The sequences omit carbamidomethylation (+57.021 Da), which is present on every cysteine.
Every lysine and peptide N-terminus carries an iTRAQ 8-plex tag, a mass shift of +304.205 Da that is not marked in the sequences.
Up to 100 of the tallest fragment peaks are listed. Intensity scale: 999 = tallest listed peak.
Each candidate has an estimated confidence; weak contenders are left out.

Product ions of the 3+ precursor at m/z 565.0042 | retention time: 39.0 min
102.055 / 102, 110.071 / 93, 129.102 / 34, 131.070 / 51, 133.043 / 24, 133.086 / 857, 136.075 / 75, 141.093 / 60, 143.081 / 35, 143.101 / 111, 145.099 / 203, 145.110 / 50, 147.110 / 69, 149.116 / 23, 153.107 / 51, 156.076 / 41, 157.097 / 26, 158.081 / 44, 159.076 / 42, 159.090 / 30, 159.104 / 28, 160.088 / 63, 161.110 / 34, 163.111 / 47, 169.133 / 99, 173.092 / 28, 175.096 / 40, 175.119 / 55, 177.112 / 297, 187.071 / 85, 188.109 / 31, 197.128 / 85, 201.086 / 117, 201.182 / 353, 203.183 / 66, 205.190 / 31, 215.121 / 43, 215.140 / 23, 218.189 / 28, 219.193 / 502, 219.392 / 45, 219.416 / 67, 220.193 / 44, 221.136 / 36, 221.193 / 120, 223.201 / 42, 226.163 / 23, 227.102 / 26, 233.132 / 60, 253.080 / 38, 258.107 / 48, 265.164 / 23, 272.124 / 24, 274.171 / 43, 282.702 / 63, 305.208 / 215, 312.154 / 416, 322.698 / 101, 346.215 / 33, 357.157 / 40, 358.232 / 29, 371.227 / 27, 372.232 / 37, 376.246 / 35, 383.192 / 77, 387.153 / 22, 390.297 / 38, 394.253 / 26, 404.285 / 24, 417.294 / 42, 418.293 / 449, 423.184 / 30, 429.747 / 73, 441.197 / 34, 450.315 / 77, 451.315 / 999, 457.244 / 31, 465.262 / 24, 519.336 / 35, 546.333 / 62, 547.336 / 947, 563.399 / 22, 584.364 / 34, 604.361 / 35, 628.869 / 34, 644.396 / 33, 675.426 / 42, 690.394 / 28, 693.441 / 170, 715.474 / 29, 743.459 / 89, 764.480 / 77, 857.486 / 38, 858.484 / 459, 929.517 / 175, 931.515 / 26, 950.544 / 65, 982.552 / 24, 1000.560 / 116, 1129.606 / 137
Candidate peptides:
1. IEPVDAAELK [99%]
Mods: only the fixed ones
Theoretical neutral mass: 1691.9919 Da
Matched intensity: 45%
Bonds covered: 9 of 9
Termini: one end was not made by the enzyme
Marked peaks: y1 at 451.32, y1++ at 226.16, y2++ at 282.70, y3 at 693.44, y4 at 764.48, y6 at 950.54, b1 at 418.29, b2 at 547.34, b3 at 644.40, b4 at 743.46, b5 at 858.48, b6 at 929.52, b7 at 1000.56, b8 at 1129.61, y3-H2O at 675.43, b7-H2O at 982.55, a1 at 390.30, a2 at 519.34, internal-DAA at 258.11, internal-AAE at 272.12, internal-PVD at 312.15, internal-PVDA at 383.19, internal-EPVD at 441.20, E immonium at 102.06

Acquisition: Organism of origin: Penaeus vannamei. The sample: material: hepatopancreas; treatment: white spot syndrome virus infection; time: 12 h post infection. The peptides result from digestion with trypsin. Recorded on Q Exactive HF.